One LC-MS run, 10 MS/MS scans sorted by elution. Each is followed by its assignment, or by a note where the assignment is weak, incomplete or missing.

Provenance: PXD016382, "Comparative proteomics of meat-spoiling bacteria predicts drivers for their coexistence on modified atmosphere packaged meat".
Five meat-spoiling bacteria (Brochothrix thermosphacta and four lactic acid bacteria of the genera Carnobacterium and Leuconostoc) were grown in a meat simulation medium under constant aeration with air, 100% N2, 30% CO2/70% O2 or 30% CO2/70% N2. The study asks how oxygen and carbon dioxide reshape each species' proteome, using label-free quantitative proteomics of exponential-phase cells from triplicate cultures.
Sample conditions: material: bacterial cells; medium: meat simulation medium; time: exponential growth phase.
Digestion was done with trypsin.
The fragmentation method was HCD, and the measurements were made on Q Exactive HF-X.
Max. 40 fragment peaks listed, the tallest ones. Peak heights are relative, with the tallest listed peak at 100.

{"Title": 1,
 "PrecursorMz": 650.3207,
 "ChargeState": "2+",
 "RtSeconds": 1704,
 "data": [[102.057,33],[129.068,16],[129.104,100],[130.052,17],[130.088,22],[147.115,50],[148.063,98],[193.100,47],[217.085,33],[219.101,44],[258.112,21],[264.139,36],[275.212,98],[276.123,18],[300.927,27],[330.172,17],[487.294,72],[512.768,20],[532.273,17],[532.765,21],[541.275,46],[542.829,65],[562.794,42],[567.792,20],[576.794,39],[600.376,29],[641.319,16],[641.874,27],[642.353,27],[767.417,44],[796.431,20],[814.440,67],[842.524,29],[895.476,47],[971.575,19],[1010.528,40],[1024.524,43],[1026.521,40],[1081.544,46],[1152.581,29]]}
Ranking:
* [Glu->pyro-Glu]-EKERLEQEGAE (35%)
Ion assignments: immonium E at 102.06; y_1-H2O+ at 130.05; y_1+ at 148.06; y_2+ at 219.10; y_3-H2O+ at 258.11; y_3+ at 276.12; b_8++ at 512.77; b_9-H2O++ at 532.27; b_9-NH3++ at 532.77; b_9++ at 541.28; b_10-H2O++ at 567.79; b_10++ at 576.79; p-H2O++ at 641.32; b_6+ at 767.42; b_7+ at 895.48; b_8+ at 1024.52; b_9+ at 1081.54; b_10+ at 1152.58

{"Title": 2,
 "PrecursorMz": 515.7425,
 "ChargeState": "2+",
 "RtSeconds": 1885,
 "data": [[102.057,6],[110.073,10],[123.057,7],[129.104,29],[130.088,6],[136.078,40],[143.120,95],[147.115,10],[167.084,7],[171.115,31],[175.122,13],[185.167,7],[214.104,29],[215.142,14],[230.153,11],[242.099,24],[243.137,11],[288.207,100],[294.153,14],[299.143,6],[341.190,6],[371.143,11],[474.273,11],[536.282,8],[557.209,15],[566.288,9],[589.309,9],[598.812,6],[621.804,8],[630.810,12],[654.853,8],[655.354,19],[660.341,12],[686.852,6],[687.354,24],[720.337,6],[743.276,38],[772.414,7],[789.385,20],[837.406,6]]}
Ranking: unidentified

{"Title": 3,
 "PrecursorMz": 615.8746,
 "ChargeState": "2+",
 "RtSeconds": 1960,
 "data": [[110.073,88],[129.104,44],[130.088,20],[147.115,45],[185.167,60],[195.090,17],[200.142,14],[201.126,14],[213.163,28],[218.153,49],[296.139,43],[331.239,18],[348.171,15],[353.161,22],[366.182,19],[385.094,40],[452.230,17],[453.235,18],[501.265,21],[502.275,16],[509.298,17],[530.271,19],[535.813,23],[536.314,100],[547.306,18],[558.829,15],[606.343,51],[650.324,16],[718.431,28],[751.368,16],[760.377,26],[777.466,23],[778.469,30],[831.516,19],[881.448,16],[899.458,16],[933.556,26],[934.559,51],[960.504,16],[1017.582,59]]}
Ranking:
* IVGEITTNVKR at M+1 (80%)
Ion assignments: a_2+ at 185.17; b_2+ at 213.16; y_9++ at 509.30; y_10++ at 558.83; y_6+ at 718.43; y_7+ at 831.52; y_9+ at 1017.58

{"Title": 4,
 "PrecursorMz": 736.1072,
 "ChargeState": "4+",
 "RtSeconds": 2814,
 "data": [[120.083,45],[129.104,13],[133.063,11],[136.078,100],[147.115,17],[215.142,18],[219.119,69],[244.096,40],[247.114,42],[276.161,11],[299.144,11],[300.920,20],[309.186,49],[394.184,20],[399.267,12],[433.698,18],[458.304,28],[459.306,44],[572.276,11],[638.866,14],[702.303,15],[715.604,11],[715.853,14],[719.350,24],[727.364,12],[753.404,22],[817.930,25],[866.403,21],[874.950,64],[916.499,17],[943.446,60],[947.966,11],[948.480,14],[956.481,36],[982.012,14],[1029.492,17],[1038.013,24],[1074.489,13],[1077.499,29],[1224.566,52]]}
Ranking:
* QSLENFM[Oxidation]YYNENDLIRPVNGQHDK at M+1 (90%)
Mods: oxidation on M7; Bonds covered: 9 of 23
Ion assignments: immonium F at 120.08; y_1-H2O+ at 129.10; immonium Y at 136.08; y_1+ at 147.12; b_5+ at 572.28; y_11++ at 638.87; b_6+ at 719.35; y_13++ at 753.40; y_14++ at 817.93; y_15++ at 874.95; y_16-NH3++ at 947.97; y_16++ at 956.48; y_17-NH3++ at 1029.49; y_17++ at 1038.01

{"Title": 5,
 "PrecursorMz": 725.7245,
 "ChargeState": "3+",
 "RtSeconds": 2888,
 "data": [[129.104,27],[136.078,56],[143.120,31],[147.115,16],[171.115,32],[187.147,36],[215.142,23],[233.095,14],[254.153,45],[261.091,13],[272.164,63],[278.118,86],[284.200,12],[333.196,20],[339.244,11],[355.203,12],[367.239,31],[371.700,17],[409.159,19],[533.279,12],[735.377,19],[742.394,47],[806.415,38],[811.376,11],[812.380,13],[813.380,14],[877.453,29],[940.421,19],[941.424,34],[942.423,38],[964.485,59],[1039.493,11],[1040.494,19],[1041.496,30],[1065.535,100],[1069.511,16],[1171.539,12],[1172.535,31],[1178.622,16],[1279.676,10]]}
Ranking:
* LDKGAYIEWDKLPGGGEGIR at M+1 (45%)
Ion assignments: immonium Y at 136.08; y_8++ at 371.70; y_8+ at 742.39

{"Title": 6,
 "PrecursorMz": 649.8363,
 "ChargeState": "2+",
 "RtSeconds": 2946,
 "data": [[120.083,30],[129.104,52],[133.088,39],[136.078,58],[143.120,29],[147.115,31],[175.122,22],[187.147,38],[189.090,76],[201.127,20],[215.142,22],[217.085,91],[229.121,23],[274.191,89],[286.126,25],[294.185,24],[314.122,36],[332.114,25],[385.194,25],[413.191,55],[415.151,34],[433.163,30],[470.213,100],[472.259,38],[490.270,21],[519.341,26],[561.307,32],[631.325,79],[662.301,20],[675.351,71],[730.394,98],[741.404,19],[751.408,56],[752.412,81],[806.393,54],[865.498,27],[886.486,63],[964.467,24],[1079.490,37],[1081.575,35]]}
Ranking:
* C[Pyro-carbamidomethyl]GIVGVVGNQNAK (70%)
Ion assignments: y_1-H2O+ at 129.10; y_1+ at 147.12; y_2-NH3+ at 201.13; a_3+ at 286.13; b_3+ at 314.12; a_4+ at 385.19; b_4+ at 413.19; b_5+ at 470.21; y_6+ at 631.33; y_7+ at 730.39; y_9+ at 886.49

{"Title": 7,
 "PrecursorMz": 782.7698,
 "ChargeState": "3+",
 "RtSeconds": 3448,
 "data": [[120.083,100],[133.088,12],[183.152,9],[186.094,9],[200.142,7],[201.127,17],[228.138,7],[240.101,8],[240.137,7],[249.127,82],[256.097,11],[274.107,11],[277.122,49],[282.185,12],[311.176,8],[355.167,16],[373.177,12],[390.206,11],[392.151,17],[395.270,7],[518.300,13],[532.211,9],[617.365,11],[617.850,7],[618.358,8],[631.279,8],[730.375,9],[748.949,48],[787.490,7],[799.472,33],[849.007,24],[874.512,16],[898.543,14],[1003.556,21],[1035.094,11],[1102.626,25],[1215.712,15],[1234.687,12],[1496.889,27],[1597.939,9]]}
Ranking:
* FEDGTVVTPALLVESGIVKNEK at M+1 (99%)
Mods: none; Bonds covered: 13 of 21
Ion assignments: immonium F at 120.08; int TV at 201.13; a_2+ at 249.13; int DGT-H2O at 256.10; int DGT at 274.11; b_2+ at 277.12; int PAL at 282.19; y_3-NH3+ at 373.18; y_3+ at 390.21; b_3+ at 392.15; int PALL at 395.27; y_4+ at 518.30; b_5-H2O+ at 532.21; y_5+ at 617.37; b_6-H2O+ at 631.28; y_14++ at 748.95; y_15++ at 799.47; y_16++ at 849.01; y_8+ at 874.51; y_17++ at 898.54; y_9+ at 1003.56; y_20++ at 1035.09; y_10+ at 1102.63; y_11+ at 1215.71; y_14+ at 1496.89; y_15+ at 1597.94

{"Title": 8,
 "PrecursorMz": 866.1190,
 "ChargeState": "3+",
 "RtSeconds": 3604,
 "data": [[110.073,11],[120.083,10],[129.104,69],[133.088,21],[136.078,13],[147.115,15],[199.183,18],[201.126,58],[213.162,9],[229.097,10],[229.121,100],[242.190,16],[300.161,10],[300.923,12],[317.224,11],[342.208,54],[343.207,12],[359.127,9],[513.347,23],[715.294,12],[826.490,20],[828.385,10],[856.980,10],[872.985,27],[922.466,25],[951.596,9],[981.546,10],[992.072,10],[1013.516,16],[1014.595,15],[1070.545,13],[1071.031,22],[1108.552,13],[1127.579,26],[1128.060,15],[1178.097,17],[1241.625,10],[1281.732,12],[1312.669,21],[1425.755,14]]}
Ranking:
* DLIINEDDQLIADLM[Oxidation]SEHPVAVK at M+2 (70%)
* DLIIN[Deamidated]EDDQLIADLM[Oxidation]SEHPVAVK at M+1 (15%)
Ion assignments (top candidate): immonium H at 110.07; y_1-H2O+ at 129.10; y_1+ at 147.12; a_2+ at 201.13; b_2+ at 229.12; int IAD at 300.16; y_3+ at 317.22; b_3+ at 342.21; int NED at 359.13; y_5+ at 513.35; y_9+ at 1013.52; y_19++ at 1070.55; y_11+ at 1241.63; y_12+ at 1312.67; y_13+ at 1425.76

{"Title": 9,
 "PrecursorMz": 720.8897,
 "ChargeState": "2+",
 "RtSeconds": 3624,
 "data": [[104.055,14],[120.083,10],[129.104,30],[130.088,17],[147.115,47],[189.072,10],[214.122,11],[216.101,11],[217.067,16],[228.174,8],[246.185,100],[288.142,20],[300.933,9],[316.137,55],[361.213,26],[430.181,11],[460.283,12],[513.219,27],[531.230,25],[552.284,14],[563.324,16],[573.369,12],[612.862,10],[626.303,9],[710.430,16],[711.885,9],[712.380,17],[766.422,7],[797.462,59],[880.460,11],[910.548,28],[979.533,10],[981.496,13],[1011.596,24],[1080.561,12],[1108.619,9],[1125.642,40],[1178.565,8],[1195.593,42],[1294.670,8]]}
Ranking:
* [Formyl]-GMVNTISHLVDVK (90%)
Mods: formylation on the N-terminus; Precursor error: +14.3 ppm; Bonds covered: 11 of 12
Ion assignments: immonium M at 104.06; y_1-H2O+ at 129.10; y_1-NH3+ at 130.09; y_1+ at 147.12; a_2+ at 189.07; int VN at 214.12; int NT at 216.10; b_2+ at 217.07; y_2-H2O+ at 228.17; y_2+ at 246.19; a_3+ at 288.14; b_3+ at 316.14; y_3+ at 361.21; b_4+ at 430.18; y_4+ at 460.28; b_5-H2O+ at 513.22; b_5+ at 531.23; y_10++ at 563.32; y_5+ at 573.37; y_11++ at 612.86; b_6-H2O+ at 626.30; y_6+ at 710.43; p-H2O++ at 711.89; p-NH3++ at 712.38; y_7+ at 797.46; y_8+ at 910.55; b_9+ at 981.50; y_9+ at 1011.60; b_10+ at 1080.56; y_10-NH3+ at 1108.62; y_10+ at 1125.64; b_11-NH3+ at 1178.57; b_11+ at 1195.59; b_12+ at 1294.67

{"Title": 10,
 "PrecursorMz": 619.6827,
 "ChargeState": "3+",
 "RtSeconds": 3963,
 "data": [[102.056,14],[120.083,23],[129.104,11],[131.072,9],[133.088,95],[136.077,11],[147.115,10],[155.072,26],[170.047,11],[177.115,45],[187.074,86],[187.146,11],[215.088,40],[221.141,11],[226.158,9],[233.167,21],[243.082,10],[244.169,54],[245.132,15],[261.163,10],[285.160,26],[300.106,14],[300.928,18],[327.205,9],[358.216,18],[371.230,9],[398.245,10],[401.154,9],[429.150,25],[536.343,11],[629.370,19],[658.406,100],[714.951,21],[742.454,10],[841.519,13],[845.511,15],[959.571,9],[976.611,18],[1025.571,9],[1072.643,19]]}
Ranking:
* C[Pyro-carbamidomethyl]VGEIPFLLHITHLPK (75%)
Ion assignments: immonium E at 102.06; immonium F at 120.08; y_1-H2O+ at 129.10; y_1+ at 147.12; a_2+ at 215.09; y_2-H2O+ at 226.16; b_2+ at 243.08; y_2+ at 244.17; b_3+ at 300.11; int IPF at 358.22; a_4+ at 401.15; b_4+ at 429.15; y_9++ at 536.34; y_11++ at 658.41; y_12++ at 714.95; y_7+ at 845.51